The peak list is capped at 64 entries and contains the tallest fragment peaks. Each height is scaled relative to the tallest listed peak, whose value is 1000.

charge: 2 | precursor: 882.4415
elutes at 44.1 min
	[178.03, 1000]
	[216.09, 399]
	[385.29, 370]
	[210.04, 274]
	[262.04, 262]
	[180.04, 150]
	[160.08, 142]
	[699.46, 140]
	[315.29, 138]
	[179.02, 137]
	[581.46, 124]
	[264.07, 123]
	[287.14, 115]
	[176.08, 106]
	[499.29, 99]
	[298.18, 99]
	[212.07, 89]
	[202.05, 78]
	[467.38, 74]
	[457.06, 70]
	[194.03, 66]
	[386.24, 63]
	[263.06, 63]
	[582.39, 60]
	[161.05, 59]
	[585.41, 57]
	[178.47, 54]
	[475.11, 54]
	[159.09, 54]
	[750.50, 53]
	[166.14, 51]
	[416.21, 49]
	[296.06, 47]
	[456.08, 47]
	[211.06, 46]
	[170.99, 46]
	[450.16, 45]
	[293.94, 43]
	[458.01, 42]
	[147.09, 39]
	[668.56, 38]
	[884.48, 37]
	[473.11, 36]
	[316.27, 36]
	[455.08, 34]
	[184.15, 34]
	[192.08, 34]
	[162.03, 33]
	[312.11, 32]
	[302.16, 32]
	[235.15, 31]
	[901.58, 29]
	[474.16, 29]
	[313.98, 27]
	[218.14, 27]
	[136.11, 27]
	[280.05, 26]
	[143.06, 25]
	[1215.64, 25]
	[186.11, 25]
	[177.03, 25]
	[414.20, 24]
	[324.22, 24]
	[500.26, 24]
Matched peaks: y3 = 315.29, b3 = 287.14, y3-NH3 = 298.18, y5-H2O = 467.38, b2 = 159.09, b4 = 450.16, y1 = 147.09, y2 = 218.14, immonium Y = 136.11, y12 = 1215.64, y4 = 414.20
Interpretation: TGQYVGLSANQC(+57.02)AVPAK
Reliability: likely

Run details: For digestion, trypsin was used. Peptide fragmentation: HCD. MS2 resolution: low (0.5 m/z tolerance).